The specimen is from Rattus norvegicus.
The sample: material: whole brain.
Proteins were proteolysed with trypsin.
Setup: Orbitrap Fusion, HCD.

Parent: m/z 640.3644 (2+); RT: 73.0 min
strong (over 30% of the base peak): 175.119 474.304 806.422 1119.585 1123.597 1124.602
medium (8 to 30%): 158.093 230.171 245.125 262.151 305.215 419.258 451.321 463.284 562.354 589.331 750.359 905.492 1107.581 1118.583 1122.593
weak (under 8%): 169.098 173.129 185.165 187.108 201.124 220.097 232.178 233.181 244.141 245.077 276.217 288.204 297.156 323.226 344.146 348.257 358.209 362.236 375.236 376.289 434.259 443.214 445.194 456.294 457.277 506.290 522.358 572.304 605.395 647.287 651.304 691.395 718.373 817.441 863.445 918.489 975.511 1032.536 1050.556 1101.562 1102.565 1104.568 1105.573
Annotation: {"y1 +R": 175.119, "y2 +S": 262.151, "y3 +I": 375.236, "y4 +V": 474.304, "y5 +D": 589.331, "y6 +E": 718.373, "y7 +V": 817.441, "y8 +T": 918.489, "b1 +[+304.2071]-G": 362.236, "b2 +T": 463.284, "b3 +V": 562.354, "b4 +E": 691.395, "b5 +D": 806.422, "b6 +V": 905.492, "y1-NH3": 158.093, "y2-H2O": 244.141, "y2-NH3": 245.125, "y3-NH3": 358.209, "y4-H2O": 456.294, "y4-NH3": 457.277, "y5-NH3": 572.304, "internal TV-CO": 173.129, "internal TV": 201.124, "internal ED": 245.077, "internal VED": 344.146, "internal VEDV": 443.214, "internal TVED": 445.194, "whole tag": 305.215}
Best match: [+304.2071]-GTVEDVISR [confident, 99%]
Elemental formula: C48[13C]7H95N13[15N]2O19
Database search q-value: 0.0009